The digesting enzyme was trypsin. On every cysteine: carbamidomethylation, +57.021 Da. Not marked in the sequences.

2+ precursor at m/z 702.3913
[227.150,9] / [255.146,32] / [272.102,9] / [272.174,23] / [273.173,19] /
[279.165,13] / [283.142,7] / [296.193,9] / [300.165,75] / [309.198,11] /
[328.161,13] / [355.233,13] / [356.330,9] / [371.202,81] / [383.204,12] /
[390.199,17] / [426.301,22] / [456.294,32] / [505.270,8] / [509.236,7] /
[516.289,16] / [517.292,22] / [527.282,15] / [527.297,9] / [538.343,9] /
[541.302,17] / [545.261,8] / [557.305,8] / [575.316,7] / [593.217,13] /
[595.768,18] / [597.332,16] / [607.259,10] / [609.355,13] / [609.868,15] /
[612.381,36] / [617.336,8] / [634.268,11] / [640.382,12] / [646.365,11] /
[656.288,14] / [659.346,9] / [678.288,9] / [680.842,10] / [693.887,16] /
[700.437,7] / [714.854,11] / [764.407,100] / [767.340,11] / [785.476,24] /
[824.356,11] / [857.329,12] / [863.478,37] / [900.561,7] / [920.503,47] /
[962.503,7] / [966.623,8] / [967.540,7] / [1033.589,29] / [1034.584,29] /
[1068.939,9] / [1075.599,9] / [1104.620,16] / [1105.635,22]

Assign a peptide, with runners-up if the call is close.
WLALGVFTPLMR
Estimated probability: 99%

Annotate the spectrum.
272.174 -> a2; 300.165 -> b2; 355.233 -> int(LALG); 371.202 -> b3; 516.289 -> y4; 517.292 -> y9(2+); 541.302 -> b5; 609.355 -> y11(2+); 612.381 -> a6; 617.336 -> y5; 640.382 -> b6; 693.887 -> prec-NH3(2+); 764.407 -> y6; 863.478 -> y7; 920.503 -> y8; 967.540 -> b9-H2O; 1033.589 -> y9; 1034.584 -> y9 isotope; 1104.620 -> y10

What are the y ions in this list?
y4, y5, y6, y7, y8, y9, y10 and y11.